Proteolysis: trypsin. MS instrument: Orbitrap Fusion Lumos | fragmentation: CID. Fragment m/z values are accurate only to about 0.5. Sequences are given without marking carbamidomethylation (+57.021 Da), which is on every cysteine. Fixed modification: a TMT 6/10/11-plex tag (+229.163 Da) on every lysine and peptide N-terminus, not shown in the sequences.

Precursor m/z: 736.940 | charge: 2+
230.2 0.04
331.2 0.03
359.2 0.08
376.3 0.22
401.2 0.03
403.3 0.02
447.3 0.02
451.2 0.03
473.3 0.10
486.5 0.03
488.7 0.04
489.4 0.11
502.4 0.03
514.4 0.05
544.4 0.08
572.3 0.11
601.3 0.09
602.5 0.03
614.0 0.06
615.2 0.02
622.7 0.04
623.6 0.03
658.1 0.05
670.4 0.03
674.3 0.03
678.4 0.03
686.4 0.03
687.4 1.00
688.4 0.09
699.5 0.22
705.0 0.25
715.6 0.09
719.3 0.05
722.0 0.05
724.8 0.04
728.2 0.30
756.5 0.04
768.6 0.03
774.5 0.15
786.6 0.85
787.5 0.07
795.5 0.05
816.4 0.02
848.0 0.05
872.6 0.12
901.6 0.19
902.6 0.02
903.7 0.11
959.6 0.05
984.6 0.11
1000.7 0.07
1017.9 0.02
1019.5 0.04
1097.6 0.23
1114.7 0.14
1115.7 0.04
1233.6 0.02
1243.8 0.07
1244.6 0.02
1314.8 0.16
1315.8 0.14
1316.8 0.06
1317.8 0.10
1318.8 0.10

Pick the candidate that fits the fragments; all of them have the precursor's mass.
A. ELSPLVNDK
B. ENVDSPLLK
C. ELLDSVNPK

B

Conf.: very high, 99%
Annotation: y1 = 376.3, y2 = 489.4, y3 = 602.5, y4 = 699.5, y5 = 786.6, y6 = 901.6, y7 = 1000.7, y8 = 1114.7, b1 = 359.2, b2 = 473.3, b3 = 572.3, b4 = 687.4, b5 = 774.5, b7 = 984.6, b8 = 1097.6, y5-18 = 768.6, b4-17 = 670.4, b5-18 = 756.5, a1 = 331.2, a3 = 544.4, precursor-18^2 = 728.2, b4 13C = 688.4, y5 13C = 787.5, y6 13C = 902.6, y8 13C = 1115.7